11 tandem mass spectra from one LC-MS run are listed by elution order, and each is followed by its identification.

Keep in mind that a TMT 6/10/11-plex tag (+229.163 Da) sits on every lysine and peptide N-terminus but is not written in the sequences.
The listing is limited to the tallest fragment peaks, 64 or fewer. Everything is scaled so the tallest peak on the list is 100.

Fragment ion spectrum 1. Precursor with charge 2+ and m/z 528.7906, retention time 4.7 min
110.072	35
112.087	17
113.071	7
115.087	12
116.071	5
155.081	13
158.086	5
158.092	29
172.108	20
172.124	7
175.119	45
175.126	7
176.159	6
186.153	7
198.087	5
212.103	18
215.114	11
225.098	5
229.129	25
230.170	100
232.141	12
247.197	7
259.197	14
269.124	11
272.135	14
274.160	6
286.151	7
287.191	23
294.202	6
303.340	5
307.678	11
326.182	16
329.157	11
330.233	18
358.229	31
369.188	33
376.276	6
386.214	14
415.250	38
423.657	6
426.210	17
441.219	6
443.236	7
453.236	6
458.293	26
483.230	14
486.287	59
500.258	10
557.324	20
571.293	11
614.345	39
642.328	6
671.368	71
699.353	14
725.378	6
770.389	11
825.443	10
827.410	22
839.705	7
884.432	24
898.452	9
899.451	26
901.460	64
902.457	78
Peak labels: immonium R-17 112.087; int. GP 155.081; y1-17 158.092; y1 175.119; int. GGP 212.103; y2-17 215.114; whole tag 230.170; y2 232.141; a1 259.197; int. GGPG 269.124; y3-17 272.135; y7^2+ 286.151; b1 287.191; a2 330.233; b2 358.229; y4-17 369.188; y4 386.214; b3 415.250; y5-17 426.210; y5 443.236; a4 458.293; y6-17 483.230; b4 486.287; y6 500.258; b5 557.324; y7 571.293; b6 614.345; y8 642.328; b7 671.368; y9 699.353; y10 770.389; b9 825.443
Proposed peptides:
1. GAGAAGGPGGR (confidence 99%)
Theoretical neutral mass: 1055.5675 Da
Bonds covered: 9 of 10
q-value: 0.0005
From protein: 40S ribosomal protein S17 (KIW84_062275, A0A9D4W6G4)

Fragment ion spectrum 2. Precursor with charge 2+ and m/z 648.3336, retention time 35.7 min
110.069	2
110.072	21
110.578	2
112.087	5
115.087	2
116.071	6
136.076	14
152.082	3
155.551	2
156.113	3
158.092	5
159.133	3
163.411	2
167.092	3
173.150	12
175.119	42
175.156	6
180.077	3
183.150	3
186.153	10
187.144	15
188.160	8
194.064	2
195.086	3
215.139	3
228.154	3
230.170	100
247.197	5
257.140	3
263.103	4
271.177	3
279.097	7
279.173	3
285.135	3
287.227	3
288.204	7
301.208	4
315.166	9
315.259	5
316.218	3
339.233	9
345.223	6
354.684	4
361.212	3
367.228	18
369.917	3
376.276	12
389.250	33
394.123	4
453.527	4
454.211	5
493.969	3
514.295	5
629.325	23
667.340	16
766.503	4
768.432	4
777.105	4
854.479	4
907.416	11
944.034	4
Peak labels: immonium H 110.072; immonium R-17 112.087; immonium Y 136.076; y1-17 158.092; y1 175.119; int. TI-28 187.144; int. TI 215.139; whole tag 230.170; int. FD 263.103; y2-17 271.177; int. DY 279.097; y2 288.204; a1 339.233; b1 367.228; y3 389.250; int. DYD 394.123; b5^2+ 454.211; b2 514.295; b3 629.325; y5 667.340; b5 907.416
Proposed peptides:
1. HFDYDTIR (confidence 99%)
Theoretical neutral mass: 1294.6509 Da
Bonds covered: 6 of 7
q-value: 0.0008
From protein: Thioredoxin-like fold domain-containing protein (KIW84_072061, A0A9D4VMF1)

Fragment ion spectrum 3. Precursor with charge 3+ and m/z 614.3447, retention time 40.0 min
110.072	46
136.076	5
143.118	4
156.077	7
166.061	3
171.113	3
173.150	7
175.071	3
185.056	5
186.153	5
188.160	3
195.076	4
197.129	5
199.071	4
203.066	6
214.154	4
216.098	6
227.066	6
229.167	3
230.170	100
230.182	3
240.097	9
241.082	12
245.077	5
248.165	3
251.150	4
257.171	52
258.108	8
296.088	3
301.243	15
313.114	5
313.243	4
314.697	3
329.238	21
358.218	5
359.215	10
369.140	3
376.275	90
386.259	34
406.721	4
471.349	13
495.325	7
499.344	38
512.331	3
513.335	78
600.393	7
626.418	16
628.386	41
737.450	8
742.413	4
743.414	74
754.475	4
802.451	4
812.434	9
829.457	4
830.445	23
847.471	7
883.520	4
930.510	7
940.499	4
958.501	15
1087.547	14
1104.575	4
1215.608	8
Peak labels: immonium H 110.072; int. GL-28 143.118; int. GL 171.113; int. DS-28 175.071; int. DS-18 185.056; int. DS 203.066; int. SQ 216.098; int. ED-18 227.066; whole tag 230.170; int. QE-18 240.097; int. ED 245.077; int. IH 251.150; y2^2+ 257.171; int. QE 258.108; a1 301.243; b1 329.238; y1 376.275; b2 386.259; a3 471.349; y2-18 495.325; b3 499.344; y2 513.335; a4 600.393; y3 626.418; b4 628.386; y4-17 737.450; b5 743.414; y4 754.475; a6 802.451; b6-18 812.434; b6 830.445; y5 883.520; a7 930.510; b7-18 940.499; b7 958.501; b8 1087.547; b9 1215.608
Proposed peptides:
1. VGLEDSQEQIHK (confidence 99%)
Theoretical neutral mass: 1840.0096 Da
Bonds covered: 11 of 11
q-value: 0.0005
From protein: 40S ribosomal protein S20-2 (KIW84_056810, A0A9D4WZC0)

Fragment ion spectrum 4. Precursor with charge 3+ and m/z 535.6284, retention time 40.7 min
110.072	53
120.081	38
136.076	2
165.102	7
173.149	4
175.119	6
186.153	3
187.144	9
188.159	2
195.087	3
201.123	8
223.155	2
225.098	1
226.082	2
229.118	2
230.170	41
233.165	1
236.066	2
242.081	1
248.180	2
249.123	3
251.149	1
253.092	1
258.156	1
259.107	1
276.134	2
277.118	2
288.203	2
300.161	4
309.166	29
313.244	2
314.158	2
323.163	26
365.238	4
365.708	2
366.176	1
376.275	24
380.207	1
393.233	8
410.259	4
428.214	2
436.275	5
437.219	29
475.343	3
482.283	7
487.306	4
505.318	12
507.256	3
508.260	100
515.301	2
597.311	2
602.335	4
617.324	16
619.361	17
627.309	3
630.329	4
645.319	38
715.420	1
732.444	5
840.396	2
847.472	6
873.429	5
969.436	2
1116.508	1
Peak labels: immonium H 110.072; immonium Y 136.076; int. ID-28 201.123; int. HI-28 223.155; int. DH-28 225.098; int. ID 229.118; whole tag 230.170; int. HI 251.149; int. DH 253.092; b3-18^2+ 314.158; b3^2+ 323.163; a1 365.238; int. DHI 366.176; y1 376.275; b1 393.233; b5-18^2+ 428.214; b5^2+ 437.219; y2-18 487.306; y2 505.318; b2 508.260; y3-17 602.335; a3 617.324; y3 619.361; b3-18 627.309; b3 645.319; y4-17 715.420; y4 732.444; y5 847.472; b5 873.429
Proposed peptides:
1. YDHIDINEK (confidence 99%)
Theoretical neutral mass: 1603.8612 Da
Bonds covered: 8 of 8
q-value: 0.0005
From protein: Heat shock 70 kDa protein 14 (KIW84_058227, A0A9D4X5D0)

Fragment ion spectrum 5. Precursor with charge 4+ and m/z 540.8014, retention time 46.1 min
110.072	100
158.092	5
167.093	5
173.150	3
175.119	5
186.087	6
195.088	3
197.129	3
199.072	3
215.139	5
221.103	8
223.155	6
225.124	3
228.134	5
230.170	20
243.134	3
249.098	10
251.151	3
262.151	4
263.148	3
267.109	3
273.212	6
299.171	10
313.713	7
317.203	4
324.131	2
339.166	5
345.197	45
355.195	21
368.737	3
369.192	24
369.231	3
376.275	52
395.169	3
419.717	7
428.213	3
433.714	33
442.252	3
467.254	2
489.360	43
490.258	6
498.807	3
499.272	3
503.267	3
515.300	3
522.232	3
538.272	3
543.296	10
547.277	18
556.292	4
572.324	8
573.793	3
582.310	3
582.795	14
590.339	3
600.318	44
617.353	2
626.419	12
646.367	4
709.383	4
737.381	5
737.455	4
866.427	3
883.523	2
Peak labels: immonium H 110.072; int. NA-28 158.092; int. GH-28 167.093; int. NA 186.087; int. GH 195.088; int. EI-28 215.139; int. HI-28 223.155; int. EI-18 225.124; int. IN 228.134; whole tag 230.170; int. EI 243.134; int. HE-18 249.098; int. HI 251.151; int. HE 267.109; int. INA 299.171; y3^2+ 313.713; a1 317.203; int. GHE 324.131; b1 345.197; b5^2+ 369.192; y4-17^2+ 369.231; y1 376.275; int. EQH 395.169; int. EINA 428.213; b6^2+ 433.714; b2 442.252; y2 489.360; b7^2+ 490.258; y6^2+ 498.807; a3 515.300; int. PTGHE 522.232; b8-18^2+ 538.272; b3 543.296; b8^2+ 547.277; a4 572.324; b9-18^2+ 573.793; b4-18 582.310; b9^2+ 582.795; b4 600.318; y3 626.419; a5 709.383; b5 737.381; y4-17 737.455; b6 866.427; y5 883.523
Proposed peptides:
1. DPTGHEINALEQHIK (confidence 99%)
Theoretical neutral mass: 2159.1741 Da
Bonds covered: 13 of 14
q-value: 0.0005
From protein: Probable UDP-arabinopyranose mutase 1 (UPTG, O04300)

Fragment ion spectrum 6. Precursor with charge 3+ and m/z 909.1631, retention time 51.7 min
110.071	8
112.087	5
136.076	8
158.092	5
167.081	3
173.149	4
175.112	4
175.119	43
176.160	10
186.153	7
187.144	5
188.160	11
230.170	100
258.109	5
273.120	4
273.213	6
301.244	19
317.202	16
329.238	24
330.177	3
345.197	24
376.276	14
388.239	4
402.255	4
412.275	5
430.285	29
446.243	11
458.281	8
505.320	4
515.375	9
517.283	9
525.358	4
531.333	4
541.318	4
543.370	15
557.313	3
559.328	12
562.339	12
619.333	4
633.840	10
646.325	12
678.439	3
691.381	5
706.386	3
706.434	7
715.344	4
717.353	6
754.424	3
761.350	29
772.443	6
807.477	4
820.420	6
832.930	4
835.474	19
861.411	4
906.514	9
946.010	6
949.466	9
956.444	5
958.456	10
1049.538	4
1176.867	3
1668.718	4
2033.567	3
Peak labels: immonium Y 136.076; whole tag 230.170; a1 301.244; b1 329.238; y1 376.276; b2-18 412.275; b2 430.285; y2 505.320; a3 515.375; b3-18 525.358; b3 543.370; y3 562.339; a4 678.439; y4 691.381; b4 706.434; int. PSETK 772.443; a5 807.477; y5 820.420; b5 835.474; b6 906.514; y13^2+ 946.010; y6 949.466
Proposed peptides:
1. VTLYEAPSETKVEEEGEK (confidence 99%)
Theoretical neutral mass: 2724.4678 Da
Bonds covered: 12 of 17
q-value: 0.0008

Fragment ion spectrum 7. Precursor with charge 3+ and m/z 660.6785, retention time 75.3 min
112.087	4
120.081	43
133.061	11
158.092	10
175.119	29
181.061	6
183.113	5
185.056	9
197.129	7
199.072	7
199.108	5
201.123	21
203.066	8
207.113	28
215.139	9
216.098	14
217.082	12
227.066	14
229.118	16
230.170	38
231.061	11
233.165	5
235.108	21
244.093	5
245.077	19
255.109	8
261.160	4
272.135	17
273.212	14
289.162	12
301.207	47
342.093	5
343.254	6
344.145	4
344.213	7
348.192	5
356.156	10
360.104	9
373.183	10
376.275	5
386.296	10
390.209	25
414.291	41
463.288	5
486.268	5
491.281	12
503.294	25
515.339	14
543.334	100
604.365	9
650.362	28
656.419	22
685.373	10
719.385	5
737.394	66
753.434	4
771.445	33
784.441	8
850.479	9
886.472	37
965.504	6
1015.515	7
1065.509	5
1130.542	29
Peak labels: immonium R-17 112.087; immonium F 120.081; y1-17 158.092; y1 175.119; int. IS-18 183.113; int. LT-18 197.129; int. IS 201.123; int. DD-28 203.066; int. SF-28 207.113; int. LT 215.139; int. TN 216.098; int. DE-28 217.082; int. DE-18 227.066; int. LD 229.118; whole tag 230.170; int. DD 231.061; int. FL-28 233.165; int. SF 235.108; int. DE 245.077; int. FL 261.160; y2-17 272.135; a1 273.212; y2 289.162; b1 301.207; int. DDE-18 342.093; int. LDD 344.145; int. ISF 348.192; int. DDE 360.104; y3-17 373.183; a2 386.296; y3 390.209; b2 414.291; y4-17 486.268; y4 503.294; a3 515.339; b3 543.334; y5 650.362; b4 656.419; y6-18 719.385; y6 737.394; b5-18 753.434; b5 771.445; y7 850.479; b6 886.472; y8 965.504; b7 1015.515; b8 1130.542
Proposed peptides:
1. ALELDDEDISFLTNR (confidence 99%)
Theoretical neutral mass: 1979.0050 Da
Bonds covered: 14 of 14
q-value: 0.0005
From protein: Hsp70-Hsp90 organizing protein 2 (KIW84_025240, A0A9D4YIN8)

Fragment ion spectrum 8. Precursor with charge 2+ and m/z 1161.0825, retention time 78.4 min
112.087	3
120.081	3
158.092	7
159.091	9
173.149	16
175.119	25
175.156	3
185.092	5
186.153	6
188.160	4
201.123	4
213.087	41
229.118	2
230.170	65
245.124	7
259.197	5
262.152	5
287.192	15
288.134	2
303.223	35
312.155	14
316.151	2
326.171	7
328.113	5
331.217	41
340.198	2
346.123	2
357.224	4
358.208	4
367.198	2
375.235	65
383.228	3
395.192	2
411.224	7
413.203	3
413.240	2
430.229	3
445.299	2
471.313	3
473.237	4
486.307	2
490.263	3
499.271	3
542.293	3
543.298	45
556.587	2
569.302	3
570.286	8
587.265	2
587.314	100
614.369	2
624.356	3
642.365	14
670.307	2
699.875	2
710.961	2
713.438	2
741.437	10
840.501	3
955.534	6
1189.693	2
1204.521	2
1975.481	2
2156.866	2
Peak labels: immonium R-17 112.087; immonium F 120.081; y1-17 158.092; immonium W 159.091; y1 175.119; int. PD-28 185.092; int. LS 201.123; int. PD 213.087; int. DL 229.118; whole tag 230.170; y2-17 245.124; y2 262.152; int. TW 288.134; a1 303.223; int. PDV 312.155; int. DLS 316.151; int. PDL 326.171; int. DPD 328.113; b1 331.217; int. DET 346.123; y3-18 357.224; y3-17 358.208; y3 375.235; int. PDVV 411.224; int. PDLS 413.203; int. DVVV 413.240; y4-17 473.237; y4 490.263; b3 543.298; y5-18 569.302; y5-17 570.286; y5 587.314; a4 614.369; b4-18 624.356; b4 642.365; a5 713.438; b5 741.437; b6 840.501; b7 955.534
Proposed peptides:
1. TPDVVVDETWFTDPDLSR (confidence 99%)
Theoretical neutral mass: 2320.1426 Da
Bonds covered: 11 of 17
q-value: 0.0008
From protein: NAD-dependent epimerase/dehydratase domain-containing protein (KIW84_010005, A0A9D5B967)

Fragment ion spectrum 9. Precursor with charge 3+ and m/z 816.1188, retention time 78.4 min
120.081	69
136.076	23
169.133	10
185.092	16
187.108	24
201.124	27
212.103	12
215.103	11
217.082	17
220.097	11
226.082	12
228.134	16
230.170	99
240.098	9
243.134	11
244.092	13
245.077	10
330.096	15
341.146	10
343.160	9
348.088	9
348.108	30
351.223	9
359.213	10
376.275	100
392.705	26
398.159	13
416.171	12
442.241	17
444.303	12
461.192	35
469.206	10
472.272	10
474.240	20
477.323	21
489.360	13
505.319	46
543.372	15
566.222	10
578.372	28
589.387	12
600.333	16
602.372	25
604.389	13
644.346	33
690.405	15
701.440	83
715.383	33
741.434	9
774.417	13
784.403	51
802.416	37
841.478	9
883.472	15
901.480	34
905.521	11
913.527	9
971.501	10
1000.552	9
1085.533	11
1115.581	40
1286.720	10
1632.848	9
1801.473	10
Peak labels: whole tag 230.170; y4^2+ 351.223; b1 359.213; y1 376.275; b2 474.240; y2 505.319; y3 604.389; b4 644.346; y4 701.440; b5 715.383; a6 774.417; b6-18 784.403; b6 802.416; b7-18 883.472; b7 901.480; b8 1000.552; b9 1115.581
Proposed peptides:
1. EDGLASVVDVTTSELPVEK (confidence 99%)
Theoretical neutral mass: 2445.3256 Da
Bonds covered: 12 of 18
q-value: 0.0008
From protein: ER membrane protein complex subunit 1 (KIW84_050750, A0A9D4WM46)

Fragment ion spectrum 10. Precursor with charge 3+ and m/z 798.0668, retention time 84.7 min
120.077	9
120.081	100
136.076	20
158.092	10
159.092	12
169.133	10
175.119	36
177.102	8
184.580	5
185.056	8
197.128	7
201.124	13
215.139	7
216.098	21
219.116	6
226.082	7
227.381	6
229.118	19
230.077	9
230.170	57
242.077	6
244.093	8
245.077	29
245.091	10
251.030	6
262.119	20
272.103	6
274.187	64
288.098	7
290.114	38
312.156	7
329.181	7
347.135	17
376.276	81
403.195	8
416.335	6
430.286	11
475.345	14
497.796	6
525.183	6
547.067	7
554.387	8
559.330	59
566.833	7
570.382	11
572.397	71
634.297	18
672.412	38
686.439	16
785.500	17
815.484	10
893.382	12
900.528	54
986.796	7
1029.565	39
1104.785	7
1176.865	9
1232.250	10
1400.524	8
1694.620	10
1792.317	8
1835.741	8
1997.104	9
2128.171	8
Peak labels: y1-17 158.092; y1 175.119; whole tag 230.170; y2 274.187; b2 430.286; b3 559.330; y5 634.297; b4 672.412; b5 785.500; y8 893.382; b6 900.528; b7 1029.565
Proposed peptides:
1. TVEILDELVEEGSDNMDVR (confidence 99%)
Theoretical neutral mass: 2391.1678 Da
Bonds covered: 10 of 18
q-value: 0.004
From protein: CCT-theta (KIW84_061193, A0A9D4W3Q5)

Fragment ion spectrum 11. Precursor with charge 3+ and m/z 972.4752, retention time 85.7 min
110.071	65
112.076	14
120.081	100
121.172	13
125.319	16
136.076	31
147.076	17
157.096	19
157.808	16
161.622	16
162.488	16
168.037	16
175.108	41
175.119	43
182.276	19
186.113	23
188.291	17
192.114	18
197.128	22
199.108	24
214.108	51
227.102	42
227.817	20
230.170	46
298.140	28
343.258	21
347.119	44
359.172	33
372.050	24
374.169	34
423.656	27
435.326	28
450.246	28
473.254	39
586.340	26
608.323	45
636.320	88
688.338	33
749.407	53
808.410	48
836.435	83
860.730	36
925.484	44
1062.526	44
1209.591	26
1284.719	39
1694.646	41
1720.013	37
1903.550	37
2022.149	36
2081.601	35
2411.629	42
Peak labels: immonium F 120.081; immonium Y 136.076; y1 175.119; whole tag 230.170; int. NPF 359.172; int. PEF 374.169; y3 450.246; b2 473.254; a3 608.323; b3 636.320; b4 749.407; y6 808.410; b5 836.435; b7 1062.526; b8 1209.591
Proposed peptides:
1. ENYISPEFLEDQVEANPFNQFR (confidence 90%)
Theoretical neutral mass: 2914.3976 Da
Bonds covered: 9 of 21
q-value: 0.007
From protein: NAD(P)H-hydrate epimerase (KIW84_051558, A0A9D4WMS2)

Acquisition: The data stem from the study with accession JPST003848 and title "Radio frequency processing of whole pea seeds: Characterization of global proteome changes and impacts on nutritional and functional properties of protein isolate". The sample is from Lathyrus oleraceus subsp. oleraceus. Conditions of this sample: material: seed protein isolate. The enzyme used for digestion was trypsin. Data were collected with HCD fragmentation on Q Exactive.